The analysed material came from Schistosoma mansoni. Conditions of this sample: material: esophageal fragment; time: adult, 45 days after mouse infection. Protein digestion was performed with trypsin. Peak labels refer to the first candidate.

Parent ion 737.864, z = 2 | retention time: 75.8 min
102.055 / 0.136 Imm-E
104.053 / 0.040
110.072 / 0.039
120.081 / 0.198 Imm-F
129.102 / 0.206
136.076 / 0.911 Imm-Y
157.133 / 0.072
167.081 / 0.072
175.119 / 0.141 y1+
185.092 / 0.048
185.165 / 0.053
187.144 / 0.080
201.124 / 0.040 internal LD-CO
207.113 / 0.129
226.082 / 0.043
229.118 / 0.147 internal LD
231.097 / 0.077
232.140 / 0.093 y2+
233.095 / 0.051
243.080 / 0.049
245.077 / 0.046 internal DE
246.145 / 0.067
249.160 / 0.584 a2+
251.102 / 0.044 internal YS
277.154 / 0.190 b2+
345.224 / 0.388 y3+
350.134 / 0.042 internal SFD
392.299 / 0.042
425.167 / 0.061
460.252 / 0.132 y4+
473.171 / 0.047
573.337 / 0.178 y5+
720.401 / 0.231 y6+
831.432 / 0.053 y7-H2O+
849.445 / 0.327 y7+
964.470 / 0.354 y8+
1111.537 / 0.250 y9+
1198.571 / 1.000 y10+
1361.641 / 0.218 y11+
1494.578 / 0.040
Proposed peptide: IYSFDEFLDLGR
Assignment confidence: 99%
Modified residues: none | Elemental formula: C69H99N15O21 | Theoretical neutral mass: 1473.7140 Da | Matched intensity: 82% | Bonds covered: 11 of 11 | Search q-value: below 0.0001 | Neutral mass: 1473.713 Da